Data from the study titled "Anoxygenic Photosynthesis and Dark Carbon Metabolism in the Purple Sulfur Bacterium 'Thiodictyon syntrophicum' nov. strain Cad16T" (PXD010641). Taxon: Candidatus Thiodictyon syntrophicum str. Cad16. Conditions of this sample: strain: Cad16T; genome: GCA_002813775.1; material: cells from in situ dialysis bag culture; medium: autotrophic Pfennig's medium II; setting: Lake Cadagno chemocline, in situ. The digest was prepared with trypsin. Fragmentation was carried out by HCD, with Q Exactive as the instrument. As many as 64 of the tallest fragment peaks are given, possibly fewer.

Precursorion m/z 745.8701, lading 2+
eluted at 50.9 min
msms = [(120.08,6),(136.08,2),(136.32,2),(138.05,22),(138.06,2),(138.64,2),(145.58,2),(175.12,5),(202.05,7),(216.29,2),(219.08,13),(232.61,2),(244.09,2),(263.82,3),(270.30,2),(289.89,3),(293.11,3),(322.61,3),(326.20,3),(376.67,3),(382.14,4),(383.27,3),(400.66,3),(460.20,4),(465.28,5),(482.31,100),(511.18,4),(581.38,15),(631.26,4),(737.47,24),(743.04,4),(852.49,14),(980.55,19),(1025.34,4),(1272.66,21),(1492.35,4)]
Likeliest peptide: AM[Oxidation]YEQDGVVPPLR - 99%
Modifications: oxidation on M2
Elemental formula: C65H103N17O21S
Calculated mass: 1489.7235 Da
Precursor error: +1.4 ppm
Cleavages seen: 8 of 12
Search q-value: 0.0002
Protein: Sulfurtransferase (THSYN_18820, A0A2K8UBJ0)
Protein positions: 51-63
Peak assignments:
| m/z | ion |
|---|---|
| 482.31 | y(4) |
| 737.47 | y(7) |
| 1272.66 | y(11) |
| 980.55 | y(9) |
| 581.38 | y(5) |
| 852.49 | y(8) |
| 219.08 | b(2) |
| 465.28 | y(4)-NH3 |
| 175.12 | y(1) |
| 511.18 | b(4) |
| 382.14 | b(3) |
| 293.11 | internal YE |
| 244.09 | internal QD |
| 136.08 | Imm-Y |